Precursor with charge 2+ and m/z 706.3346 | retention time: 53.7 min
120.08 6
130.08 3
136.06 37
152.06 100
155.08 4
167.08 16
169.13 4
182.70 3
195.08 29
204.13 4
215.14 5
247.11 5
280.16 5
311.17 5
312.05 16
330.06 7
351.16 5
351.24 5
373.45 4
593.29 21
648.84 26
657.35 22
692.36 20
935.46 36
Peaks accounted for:
204.13: y2
593.29: y6
692.36: y7
935.46: y9
130.08: y1-NH3
280.16: b3-H3PO4
657.35: precursor-H3PO4^2
Call: LS(+79.97)PVGWVSSSQGK
P(correct): 0.90
Modifications: phosphorylation on S2
Mass error: +0.1 ppm
Matched intensity: 28%
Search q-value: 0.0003
Neutral mass: 1410.655 Da
Order not fixed by the main ion series: L1-V4, G5-W6, S8-Q11, G12-K13

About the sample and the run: The sample analysed here came from Homo sapiens. The digesting enzyme was trypsin. Acquired on Q Exactive Plus.